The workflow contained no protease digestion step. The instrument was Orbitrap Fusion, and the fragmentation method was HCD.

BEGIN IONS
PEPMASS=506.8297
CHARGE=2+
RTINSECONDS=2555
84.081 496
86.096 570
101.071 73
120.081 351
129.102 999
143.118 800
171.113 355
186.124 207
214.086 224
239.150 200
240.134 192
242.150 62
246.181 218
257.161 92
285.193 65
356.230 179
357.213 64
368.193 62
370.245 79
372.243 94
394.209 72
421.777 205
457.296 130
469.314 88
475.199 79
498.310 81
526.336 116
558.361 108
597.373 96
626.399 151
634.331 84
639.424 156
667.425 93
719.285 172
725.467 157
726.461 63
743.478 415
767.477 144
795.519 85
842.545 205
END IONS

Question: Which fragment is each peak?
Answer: a2+ at 143.12 | immonium L/I at 86.10 | immonium K-NH3 at 84.08 | y7+ at 743.48 | b2+ at 171.11 | y2+ at 246.18 | internal GK at 186.12 | y8+ at 842.55 | y8++ at 421.78 | y3-H2O+ at 356.23 | b7+ at 639.42 | b8+ at 767.48 | b6+ at 526.34 | y5+ at 558.36 | y7++ at 372.24 | internal QK at 257.16 | y4-H2O+ at 469.31 | internal IQK at 370.25 | immonium Q at 101.07 | internal VGK at 285.19 | y3-NH3+ at 357.21 | internal IQ at 242.15

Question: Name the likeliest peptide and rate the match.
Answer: GLVGKAIQKV
Probability correct: 99%

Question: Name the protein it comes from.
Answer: GDP-L-fucose synthase (GFUS, Q13630), residues 17 to 26.